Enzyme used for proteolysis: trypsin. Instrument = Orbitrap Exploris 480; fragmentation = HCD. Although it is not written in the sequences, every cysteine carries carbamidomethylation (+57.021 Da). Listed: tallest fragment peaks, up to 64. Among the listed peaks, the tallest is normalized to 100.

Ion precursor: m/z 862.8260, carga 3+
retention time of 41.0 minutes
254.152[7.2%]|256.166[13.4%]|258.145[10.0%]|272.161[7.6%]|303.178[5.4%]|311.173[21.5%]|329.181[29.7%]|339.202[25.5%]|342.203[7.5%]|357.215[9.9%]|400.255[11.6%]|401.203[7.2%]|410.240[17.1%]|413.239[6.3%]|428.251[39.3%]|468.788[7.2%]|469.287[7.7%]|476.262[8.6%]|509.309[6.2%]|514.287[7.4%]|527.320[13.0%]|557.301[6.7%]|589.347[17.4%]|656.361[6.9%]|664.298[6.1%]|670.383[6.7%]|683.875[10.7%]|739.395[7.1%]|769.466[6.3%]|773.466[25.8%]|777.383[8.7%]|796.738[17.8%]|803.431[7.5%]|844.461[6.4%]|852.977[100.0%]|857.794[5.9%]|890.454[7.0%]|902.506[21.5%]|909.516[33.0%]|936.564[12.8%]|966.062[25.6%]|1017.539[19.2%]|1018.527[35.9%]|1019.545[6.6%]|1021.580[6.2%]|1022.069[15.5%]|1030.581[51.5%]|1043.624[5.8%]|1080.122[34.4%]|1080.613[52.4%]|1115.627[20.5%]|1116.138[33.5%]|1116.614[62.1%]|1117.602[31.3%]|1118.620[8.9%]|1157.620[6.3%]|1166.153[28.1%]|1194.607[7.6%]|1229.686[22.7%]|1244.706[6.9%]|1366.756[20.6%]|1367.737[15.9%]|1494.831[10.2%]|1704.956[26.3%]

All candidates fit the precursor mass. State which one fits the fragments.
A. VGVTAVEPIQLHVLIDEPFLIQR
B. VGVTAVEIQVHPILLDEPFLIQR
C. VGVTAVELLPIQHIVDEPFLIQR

C

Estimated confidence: 99%
Assigned peaks: 254.15 (internal VTA-H2O); 256.17 (b3); 258.15 (internal GVT); 272.16 (internal VTA); 303.18 (y2); 329.18 (internal GVTA); 339.20 (b4-H2O); 342.20 (internal VEL); 357.22 (b4); 400.26 (a5); 401.20 (internal TAVE); 410.24 (b5-H2O); 413.24 (internal AVEL); 428.25 (b5); 476.26 (internal PIQH); 509.31 (b6-H2O); 527.32 (b6); 589.35 (internal PIQHI); 656.36 (b7); 670.38 (b13-H2O²⁺); 683.88 (y11²⁺); 739.40 (y12-NH3²⁺); 773.47 (y6); 844.46 (y14-NH3²⁺); 852.98 (y14²⁺); 902.51 (y7); 909.52 (y15²⁺); 966.06 (y16²⁺); 1017.54 (y8); 1021.58 (y17-H2O²⁺); 1022.07 (y17-NH3²⁺); 1030.58 (y17²⁺); 1080.12 (y18²⁺); 1115.63 (y19²⁺); 1116.14 (y19²⁺+i); 1116.61 (y9); 1166.15 (y20²⁺); 1229.69 (y10); 1366.76 (y11); 1494.83 (y12); 1704.96 (y14)